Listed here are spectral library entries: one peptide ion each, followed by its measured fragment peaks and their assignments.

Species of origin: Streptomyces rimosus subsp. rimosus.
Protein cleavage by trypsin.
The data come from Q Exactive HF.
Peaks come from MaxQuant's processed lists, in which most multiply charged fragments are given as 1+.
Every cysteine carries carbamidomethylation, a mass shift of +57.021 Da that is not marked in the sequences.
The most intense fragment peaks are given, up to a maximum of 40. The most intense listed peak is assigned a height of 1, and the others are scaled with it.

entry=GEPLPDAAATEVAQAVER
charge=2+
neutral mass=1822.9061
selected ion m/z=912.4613
129.103 0.046
136.076 0.072
169.134 0.091
175.120 0.174 [y1]
183.150 0.191 [internal PL-28]
185.129 0.064
187.071 0.043 [b2]
191.087 0.065
197.129 0.069
211.145 0.105 [internal PL]
213.088 0.054 [internal PD]
284.125 0.305 [b3]
290.081 0.049
354.207 0.044
355.162 0.068 [internal PDAA]
369.216 0.040 [a4]
397.208 0.082 [b4]
425.241 0.151
426.204 0.040
538.327 0.063
659.355 0.047
673.364 0.095 [y6]
685.394 0.049
705.358 0.046 [y14-18^2+]
772.434 0.091 [y7]
796.407 0.061
884.491 0.094
901.477 0.083 [y8]
937.441 0.062
1002.523 0.217 [y9]
1050.522 0.076
1073.565 0.237 [y10]
1144.601 0.180 [y11]
1195.637 0.119
1196.656 0.043
1215.634 0.088 [y12]
1216.657 0.047
1330.678 0.077 [y13]
1427.717 1.000 [y14]
1804.904 0.049
Match confidence: 0.99